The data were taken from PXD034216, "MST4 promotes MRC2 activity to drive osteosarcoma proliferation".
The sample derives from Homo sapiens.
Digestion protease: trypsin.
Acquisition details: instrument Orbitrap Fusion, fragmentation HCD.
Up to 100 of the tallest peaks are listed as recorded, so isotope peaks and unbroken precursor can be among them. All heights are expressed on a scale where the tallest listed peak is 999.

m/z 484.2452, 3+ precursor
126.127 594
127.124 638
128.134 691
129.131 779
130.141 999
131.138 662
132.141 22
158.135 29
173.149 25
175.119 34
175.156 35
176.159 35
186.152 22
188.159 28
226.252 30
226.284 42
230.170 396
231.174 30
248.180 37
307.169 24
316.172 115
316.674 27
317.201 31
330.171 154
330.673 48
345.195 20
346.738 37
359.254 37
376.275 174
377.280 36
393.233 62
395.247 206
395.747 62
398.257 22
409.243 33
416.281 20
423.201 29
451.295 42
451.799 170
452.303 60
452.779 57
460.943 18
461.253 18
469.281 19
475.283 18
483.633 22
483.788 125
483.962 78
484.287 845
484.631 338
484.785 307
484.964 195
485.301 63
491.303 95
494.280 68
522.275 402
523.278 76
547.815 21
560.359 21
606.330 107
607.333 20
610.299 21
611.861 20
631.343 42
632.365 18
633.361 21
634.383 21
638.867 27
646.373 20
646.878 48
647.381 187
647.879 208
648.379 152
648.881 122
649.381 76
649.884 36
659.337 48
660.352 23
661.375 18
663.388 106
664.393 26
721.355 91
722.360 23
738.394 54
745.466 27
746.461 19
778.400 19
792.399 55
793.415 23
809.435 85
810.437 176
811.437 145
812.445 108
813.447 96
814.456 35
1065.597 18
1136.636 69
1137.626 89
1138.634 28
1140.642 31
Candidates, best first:
#1 [TMT6plex]-YEHAN[Deamidated]DDK[TMT6plex] | 99%
Mods: a TMT 6/10/11-plex tag on the N-terminus, deamidation on N5 and a TMT 6/10/11-plex tag on K8
Formula: C57[13C]8H97N13[15N]2O22
Matched intensity: 53%
Cleavages seen: 7 of 7
Observed mass: 1449.714 Da
Residues the ladder does not order: none
Peaks accounted for: tag reporter = 126.127 | tag reporter = 127.124 | tag reporter = 128.134 | tag reporter = 129.131 | tag reporter = 130.141 | tag reporter = 131.138 | tag reporter M+1 = 132.141 | cleaved tag = 230.170 | cleaved tag M+1 = 231.174 | b3++ = 330.171 | b3++ M+1 = 330.673 | y1 = 376.275 | y1 M+1 = 377.280 | b1 = 393.233 | b5++ = 423.201 | y2 = 491.303 | a2 = 494.280 | b2 = 522.275 | b2 M+1 = 523.278 | y3 = 606.330 | y3 M+1 = 607.333 | a3 = 631.343 | b3 = 659.337 | y4 = 721.355 | y4 M+1 = 722.360 | y5 = 792.399